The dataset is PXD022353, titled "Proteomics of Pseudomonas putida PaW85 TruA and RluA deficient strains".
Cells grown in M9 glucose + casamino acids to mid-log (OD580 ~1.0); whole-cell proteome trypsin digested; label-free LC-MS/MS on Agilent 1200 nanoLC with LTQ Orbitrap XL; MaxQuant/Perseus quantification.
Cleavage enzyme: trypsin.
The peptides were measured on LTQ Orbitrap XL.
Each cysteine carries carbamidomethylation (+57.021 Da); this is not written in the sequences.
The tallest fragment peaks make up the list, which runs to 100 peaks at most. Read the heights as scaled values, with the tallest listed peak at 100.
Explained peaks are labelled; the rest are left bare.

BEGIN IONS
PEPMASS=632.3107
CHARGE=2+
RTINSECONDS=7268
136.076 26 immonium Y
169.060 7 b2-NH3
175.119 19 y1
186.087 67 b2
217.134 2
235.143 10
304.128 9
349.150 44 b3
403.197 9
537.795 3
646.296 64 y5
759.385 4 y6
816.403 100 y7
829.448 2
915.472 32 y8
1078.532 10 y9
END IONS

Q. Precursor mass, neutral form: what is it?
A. M = (m/z − 1.00728) × 2 = 1262.607 Da.

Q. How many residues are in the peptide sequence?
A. It has 11 residues.

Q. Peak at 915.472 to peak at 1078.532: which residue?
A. The gap amounts to 163.060; the matching residue is tyrosine (Y) at residue mass 163.063.

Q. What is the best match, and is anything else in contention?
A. ANYVGLPCVDR 99%

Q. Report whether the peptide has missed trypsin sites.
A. No.

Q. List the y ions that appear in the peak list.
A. y1, y5, y6, y7, y8 and y9.